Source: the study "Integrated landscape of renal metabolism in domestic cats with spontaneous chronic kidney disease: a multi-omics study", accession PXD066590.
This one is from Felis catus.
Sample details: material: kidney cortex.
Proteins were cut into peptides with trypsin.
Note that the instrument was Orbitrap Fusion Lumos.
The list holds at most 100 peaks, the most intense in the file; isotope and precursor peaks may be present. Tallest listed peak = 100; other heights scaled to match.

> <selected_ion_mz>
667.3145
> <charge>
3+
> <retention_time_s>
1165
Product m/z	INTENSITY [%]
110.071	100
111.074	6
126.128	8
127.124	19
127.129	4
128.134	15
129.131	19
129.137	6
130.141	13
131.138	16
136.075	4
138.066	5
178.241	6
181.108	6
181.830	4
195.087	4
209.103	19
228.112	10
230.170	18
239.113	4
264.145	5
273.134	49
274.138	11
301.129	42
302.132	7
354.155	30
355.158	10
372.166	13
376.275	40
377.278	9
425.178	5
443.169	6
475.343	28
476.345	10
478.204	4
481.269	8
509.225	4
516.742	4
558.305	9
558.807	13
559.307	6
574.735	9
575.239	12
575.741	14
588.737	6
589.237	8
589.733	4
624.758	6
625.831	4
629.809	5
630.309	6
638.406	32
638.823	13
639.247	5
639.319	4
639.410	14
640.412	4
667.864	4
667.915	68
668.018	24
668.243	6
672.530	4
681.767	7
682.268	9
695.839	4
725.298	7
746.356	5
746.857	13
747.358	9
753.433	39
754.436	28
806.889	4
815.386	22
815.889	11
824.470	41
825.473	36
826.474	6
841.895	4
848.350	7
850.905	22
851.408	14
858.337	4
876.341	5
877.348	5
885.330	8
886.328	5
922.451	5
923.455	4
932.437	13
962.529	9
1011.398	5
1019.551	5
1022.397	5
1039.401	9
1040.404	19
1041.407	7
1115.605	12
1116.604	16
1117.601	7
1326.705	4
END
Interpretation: HYAHTDC(+57.02)PGHADYVK(+229.16)
Conf.: almost certain
Formula: C85[13C]4H127N24[15N]O26S
Theoretical neutral mass: 1998.9209 Da
Error: +0.4 ppm
Matched intensity: 65%
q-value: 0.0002
Species: Felis catus
Peak labels: {"110.071": "imm(H)", "111.074": "imm(H)+i", "126.128": "reporter ion", "127.124": "reporter ion", "127.129": "reporter ion", "128.134": "reporter ion", "129.131": "reporter ion", "129.137": "reporter ion", "130.141": "reporter ion", "131.138": "reporter ion", "136.075": "imm(Y)", "181.108": "internal AH-CO", "195.087": "internal GH", "209.103": "internal AH", "230.170": "intact tag", "239.113": "internal HT", "273.134": "a2", "274.138": "a2+i", "301.129": "b2", "302.132": "b2+i", "354.155": "b3-H2O", "355.158": "b3-H2O+i", "372.166": "b3", "376.275": "y1", "377.278": "y1+i", "425.178": "internal AHTD", "443.169": "b7^2", "475.343": "y2", "476.345": "y2+i", "478.204": "internal PGHAD", "481.269": "y6^2", "509.225": "b4", "558.305": "y8^2", "588.737": "b10^2", "629.809": "y9-NH3^2", "630.309": "y9-NH3^2+i", "638.406": "y3", "681.767": "b12^2", "682.268": "b12^2+i", "695.839": "y10^2", "725.298": "b6", "746.356": "y11^2", "753.433": "y4", "754.436": "y4+i", "824.470": "y5", "825.473": "y5+i", "826.474": "y5+2i", "841.895": "y13-NH3^2", "885.330": "b7", "886.328": "b7+i", "1039.401": "b9", "1115.605": "y8", "1116.604": "y8+i", "1117.601": "y8+2i"}